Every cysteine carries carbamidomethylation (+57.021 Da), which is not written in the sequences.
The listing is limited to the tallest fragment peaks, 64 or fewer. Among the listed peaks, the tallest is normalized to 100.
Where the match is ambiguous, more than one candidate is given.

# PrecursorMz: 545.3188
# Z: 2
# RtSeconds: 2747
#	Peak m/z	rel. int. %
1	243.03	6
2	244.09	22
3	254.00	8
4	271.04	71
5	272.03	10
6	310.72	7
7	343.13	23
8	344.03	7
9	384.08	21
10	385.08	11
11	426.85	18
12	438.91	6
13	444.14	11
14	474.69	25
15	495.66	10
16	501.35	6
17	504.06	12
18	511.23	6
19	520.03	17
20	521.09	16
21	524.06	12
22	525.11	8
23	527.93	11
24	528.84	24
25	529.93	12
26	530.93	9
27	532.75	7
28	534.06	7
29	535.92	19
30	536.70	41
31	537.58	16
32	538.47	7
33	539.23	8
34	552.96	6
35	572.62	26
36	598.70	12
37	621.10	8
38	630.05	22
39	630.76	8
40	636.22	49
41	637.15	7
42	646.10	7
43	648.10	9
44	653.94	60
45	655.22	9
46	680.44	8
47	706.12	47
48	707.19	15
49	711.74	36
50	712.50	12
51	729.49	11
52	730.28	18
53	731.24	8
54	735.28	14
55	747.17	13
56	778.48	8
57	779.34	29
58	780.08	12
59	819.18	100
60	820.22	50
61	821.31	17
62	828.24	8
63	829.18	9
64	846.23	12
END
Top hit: NGVLYVTVPK, almost certain
Chemical formula: C51H84N12O14; Theoretical neutral mass: 1088.6230 Da; Matched intensity: 22%; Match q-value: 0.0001; Order taken from the database: N1-V3, Y5-V6, P9-K10
Peak assignments:
- 243.03: a3
- 244.09: y2
- 254.00: b3-NH3
- 271.04: b3
- 343.13: y3
- 384.08: b4
- 444.14: y4
- 706.12: y6
- 707.19: y6 M+1
- 730.28: b7-NH3
- 731.24: b7-NH3 M+1

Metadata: Proteolysis: trypsin. Fragment ions were generated by CID. Expect fragment mass errors of up to 0.5 m/z.